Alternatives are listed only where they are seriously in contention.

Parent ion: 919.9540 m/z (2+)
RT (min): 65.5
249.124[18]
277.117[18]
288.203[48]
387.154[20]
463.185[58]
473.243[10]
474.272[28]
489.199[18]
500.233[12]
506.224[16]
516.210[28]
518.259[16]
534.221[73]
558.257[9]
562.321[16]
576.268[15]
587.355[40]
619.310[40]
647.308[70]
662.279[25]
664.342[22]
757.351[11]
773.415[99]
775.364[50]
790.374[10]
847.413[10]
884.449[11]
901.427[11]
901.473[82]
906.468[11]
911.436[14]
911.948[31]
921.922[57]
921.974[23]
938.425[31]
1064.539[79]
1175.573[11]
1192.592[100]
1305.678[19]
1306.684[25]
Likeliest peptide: FEADAIQYQGEIADIR
Est. probability: 0.99
Close rivals: n/a
Modified residues: none | Formula: C81H123N21O28 | Calculated mass: 1837.8846 Da | Intensity explained: 77% | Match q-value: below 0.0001
Identified fragments:
a2: 249.124
b2: 277.117
y2: 288.203
internal EADA: 387.154
b4: 463.185
y4: 474.272
a5: 506.224
b5-H2O: 516.210
b5: 534.221
y5: 587.355
a6: 619.310
b6: 647.308
b7-H2O: 757.351
y7: 773.415
b7: 775.364
y8-NH3: 884.449
y8: 901.473
precursor-NH3 2+: 911.436
b8: 938.425
y9: 1064.539
y10-NH3: 1175.573
y10: 1192.592
y11: 1305.678
y11 iso1: 1306.684

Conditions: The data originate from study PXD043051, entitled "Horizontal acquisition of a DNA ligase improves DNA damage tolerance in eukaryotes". Organism(s): Adineta vaga. Experimental condition: material: whole animal soluble protein extract. Proteolytic enzyme: trypsin. The spectra were recorded on timsTOF Pro.